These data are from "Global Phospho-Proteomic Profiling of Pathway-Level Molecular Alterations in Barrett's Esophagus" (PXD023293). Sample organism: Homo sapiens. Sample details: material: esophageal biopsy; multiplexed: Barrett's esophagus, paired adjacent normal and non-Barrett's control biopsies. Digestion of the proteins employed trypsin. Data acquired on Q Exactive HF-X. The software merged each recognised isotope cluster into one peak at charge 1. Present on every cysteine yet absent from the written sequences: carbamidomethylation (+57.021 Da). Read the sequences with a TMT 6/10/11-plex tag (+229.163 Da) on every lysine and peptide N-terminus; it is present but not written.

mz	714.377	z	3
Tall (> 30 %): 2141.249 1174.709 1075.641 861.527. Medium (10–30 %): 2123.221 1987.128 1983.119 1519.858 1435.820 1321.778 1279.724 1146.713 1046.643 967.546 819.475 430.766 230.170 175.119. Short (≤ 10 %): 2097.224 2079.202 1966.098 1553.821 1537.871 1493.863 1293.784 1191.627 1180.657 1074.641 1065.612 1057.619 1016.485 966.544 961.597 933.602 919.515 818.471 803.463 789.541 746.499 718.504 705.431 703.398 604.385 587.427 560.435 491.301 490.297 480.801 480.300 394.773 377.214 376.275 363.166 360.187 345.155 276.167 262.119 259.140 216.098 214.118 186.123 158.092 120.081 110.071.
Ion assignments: 376.28: y(1), 430.77: y(5)++, 1016.49: b(7), 110.07: H immonium, 230.17: whole tag
Leading candidate: EAWDGLDHQINAWK
Posterior probability: 60%
Other candidates: PSLSWLRDAYREFDR selected as M+1 (confidence 10%)
More than one peptide fits the precursor and some of the fragments.
Precursor neutral mass: 2140.109 Da